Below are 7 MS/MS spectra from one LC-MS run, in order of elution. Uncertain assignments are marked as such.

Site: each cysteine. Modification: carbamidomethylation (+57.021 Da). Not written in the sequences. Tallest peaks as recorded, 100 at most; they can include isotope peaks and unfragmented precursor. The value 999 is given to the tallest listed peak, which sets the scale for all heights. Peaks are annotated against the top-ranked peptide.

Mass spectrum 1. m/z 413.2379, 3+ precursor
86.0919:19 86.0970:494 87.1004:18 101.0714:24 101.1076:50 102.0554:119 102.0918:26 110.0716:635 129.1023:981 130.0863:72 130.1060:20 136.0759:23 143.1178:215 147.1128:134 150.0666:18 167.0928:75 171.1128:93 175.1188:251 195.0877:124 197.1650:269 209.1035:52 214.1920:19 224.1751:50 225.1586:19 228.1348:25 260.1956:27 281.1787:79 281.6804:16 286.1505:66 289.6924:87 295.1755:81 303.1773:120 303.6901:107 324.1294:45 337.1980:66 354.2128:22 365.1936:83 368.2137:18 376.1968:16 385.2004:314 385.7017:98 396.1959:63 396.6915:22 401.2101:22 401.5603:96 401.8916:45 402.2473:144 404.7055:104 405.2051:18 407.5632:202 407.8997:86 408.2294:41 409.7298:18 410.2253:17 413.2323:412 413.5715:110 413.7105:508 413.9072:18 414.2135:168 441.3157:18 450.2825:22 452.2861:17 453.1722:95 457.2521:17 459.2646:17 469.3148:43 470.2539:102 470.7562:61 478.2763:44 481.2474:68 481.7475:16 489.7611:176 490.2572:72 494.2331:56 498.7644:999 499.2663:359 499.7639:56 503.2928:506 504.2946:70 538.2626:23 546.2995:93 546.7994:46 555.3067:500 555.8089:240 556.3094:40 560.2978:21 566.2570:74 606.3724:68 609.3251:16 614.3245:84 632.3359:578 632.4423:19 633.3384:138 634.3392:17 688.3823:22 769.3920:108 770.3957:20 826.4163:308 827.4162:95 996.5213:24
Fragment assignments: no ion series assigned
Best candidate: none found

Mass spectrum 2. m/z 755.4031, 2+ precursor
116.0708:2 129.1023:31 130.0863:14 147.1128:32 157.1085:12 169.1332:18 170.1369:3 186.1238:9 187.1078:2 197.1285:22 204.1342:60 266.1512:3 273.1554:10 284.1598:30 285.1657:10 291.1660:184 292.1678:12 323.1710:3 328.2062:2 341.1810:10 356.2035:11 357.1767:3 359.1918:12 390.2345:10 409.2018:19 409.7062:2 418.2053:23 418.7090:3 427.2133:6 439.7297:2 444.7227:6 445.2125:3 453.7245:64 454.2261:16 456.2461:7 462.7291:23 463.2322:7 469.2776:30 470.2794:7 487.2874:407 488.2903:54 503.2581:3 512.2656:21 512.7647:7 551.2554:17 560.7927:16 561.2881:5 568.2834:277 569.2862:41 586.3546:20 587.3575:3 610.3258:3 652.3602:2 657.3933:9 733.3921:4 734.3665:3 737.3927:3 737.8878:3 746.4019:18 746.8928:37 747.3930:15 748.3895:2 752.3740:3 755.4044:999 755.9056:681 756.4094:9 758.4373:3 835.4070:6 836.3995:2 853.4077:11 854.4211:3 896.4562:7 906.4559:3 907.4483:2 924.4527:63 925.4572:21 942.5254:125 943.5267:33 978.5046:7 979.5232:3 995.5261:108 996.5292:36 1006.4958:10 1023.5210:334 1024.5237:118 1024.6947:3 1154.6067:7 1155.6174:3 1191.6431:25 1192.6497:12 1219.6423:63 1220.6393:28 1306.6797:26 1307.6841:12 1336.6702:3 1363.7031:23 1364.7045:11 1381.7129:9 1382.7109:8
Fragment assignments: no ion series assigned
Best candidate: unidentified

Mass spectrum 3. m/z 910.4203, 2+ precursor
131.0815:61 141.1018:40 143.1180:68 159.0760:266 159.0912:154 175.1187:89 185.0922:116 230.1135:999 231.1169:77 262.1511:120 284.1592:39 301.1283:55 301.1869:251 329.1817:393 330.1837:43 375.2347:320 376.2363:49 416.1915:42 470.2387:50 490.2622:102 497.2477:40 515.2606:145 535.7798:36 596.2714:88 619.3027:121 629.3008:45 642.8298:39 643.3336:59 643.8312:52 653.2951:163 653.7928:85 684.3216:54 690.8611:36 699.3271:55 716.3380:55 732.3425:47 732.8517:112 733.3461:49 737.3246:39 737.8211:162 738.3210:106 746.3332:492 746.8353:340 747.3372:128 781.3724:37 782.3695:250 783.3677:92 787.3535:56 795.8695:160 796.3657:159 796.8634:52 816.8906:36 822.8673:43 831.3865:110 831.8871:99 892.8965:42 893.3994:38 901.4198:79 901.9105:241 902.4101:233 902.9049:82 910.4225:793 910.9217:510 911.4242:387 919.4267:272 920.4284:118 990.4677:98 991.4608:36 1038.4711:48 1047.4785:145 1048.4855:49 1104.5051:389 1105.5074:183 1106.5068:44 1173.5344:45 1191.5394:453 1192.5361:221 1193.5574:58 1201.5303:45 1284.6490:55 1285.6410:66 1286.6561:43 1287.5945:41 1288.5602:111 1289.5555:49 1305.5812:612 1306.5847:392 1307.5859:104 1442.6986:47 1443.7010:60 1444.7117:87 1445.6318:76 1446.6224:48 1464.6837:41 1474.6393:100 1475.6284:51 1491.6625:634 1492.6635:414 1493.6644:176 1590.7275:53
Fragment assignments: no ion series assigned
Best candidate: no reliable match

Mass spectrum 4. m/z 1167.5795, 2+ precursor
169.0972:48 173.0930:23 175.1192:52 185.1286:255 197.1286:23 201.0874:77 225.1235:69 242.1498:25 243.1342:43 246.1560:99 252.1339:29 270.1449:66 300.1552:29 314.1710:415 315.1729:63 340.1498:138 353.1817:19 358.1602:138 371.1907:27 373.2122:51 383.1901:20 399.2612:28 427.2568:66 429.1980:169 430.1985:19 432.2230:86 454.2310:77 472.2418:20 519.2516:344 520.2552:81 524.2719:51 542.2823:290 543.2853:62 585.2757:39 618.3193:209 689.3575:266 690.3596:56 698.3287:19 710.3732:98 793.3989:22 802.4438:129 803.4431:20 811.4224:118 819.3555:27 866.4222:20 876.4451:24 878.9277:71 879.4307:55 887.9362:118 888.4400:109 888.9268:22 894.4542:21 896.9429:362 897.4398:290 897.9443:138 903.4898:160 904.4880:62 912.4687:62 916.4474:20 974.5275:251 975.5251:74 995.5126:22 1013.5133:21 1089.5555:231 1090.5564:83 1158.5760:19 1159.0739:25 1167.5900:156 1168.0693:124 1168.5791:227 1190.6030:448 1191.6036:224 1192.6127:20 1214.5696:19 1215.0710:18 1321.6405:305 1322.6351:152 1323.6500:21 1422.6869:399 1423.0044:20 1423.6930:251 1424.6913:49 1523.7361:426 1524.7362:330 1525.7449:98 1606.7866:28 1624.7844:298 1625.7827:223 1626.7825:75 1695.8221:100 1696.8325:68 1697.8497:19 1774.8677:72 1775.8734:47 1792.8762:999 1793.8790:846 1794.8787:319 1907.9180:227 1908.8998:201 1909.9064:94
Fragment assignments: no ion series assigned
Best candidate: unassigned

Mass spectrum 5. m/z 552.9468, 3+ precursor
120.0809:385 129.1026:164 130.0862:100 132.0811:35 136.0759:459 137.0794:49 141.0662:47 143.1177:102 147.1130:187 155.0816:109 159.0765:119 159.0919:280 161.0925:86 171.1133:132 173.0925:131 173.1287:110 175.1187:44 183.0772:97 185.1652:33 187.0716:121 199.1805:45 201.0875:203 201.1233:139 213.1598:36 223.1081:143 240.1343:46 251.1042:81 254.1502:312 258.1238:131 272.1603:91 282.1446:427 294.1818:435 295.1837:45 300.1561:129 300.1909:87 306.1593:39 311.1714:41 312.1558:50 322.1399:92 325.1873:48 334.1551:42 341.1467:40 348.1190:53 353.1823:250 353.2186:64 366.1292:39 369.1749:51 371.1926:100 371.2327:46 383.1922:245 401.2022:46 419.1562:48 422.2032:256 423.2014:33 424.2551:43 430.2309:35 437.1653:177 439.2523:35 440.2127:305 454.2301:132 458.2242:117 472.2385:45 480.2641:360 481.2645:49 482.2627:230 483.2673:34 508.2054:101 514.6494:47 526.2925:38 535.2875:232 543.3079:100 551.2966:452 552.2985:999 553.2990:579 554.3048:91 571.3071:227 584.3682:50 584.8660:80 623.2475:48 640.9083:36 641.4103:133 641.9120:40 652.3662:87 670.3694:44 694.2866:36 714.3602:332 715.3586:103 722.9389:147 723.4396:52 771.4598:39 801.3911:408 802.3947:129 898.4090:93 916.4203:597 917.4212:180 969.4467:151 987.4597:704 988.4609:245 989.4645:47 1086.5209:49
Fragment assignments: no ion series assigned
Best candidate: no reliable match

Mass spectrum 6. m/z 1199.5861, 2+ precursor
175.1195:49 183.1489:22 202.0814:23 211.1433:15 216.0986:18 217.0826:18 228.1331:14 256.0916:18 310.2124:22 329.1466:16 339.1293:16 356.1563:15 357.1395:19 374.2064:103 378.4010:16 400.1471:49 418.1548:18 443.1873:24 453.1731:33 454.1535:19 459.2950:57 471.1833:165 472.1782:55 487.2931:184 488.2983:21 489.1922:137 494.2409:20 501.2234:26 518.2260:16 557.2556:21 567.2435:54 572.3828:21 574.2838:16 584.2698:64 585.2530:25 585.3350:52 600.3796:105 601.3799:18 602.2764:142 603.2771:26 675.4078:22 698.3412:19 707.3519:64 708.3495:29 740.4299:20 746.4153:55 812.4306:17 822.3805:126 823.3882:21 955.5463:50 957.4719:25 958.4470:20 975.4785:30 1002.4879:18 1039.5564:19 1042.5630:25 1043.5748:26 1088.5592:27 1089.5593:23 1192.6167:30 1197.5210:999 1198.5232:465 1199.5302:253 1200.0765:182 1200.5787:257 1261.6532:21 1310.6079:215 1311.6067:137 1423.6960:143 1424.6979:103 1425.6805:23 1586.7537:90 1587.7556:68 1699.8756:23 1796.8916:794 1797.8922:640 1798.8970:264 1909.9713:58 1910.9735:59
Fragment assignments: no ion series assigned
Best candidate: not identified

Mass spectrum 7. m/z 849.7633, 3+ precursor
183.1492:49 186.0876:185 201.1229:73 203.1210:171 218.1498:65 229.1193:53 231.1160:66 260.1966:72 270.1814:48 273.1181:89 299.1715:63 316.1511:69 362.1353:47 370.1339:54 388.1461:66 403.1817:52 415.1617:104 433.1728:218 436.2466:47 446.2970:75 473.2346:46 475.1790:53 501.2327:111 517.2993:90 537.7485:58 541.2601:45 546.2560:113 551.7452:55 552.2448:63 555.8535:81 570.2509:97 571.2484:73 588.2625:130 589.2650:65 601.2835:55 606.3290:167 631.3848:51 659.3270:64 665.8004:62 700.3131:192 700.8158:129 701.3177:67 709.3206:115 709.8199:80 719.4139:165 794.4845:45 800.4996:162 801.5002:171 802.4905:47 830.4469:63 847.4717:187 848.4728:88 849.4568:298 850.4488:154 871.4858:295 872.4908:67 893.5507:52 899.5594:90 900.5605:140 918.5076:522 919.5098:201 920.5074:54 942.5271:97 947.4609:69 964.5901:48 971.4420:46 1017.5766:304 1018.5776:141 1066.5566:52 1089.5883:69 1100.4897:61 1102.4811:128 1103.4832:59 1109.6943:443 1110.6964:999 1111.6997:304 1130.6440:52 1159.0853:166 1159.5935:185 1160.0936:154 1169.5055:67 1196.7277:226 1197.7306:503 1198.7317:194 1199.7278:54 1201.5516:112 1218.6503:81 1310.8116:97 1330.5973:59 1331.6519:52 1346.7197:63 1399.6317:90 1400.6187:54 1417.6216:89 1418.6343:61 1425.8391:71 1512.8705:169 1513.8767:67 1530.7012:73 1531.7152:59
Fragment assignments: no ion series assigned
Best candidate: no reliable match

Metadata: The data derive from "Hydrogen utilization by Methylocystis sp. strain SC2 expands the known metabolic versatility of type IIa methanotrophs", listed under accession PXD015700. The material is from Methylocystis hydrogenophila. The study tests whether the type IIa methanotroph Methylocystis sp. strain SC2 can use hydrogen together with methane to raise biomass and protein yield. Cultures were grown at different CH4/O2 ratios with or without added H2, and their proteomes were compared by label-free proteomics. Proteins were digested with trypsin. Instrument: Q Exactive.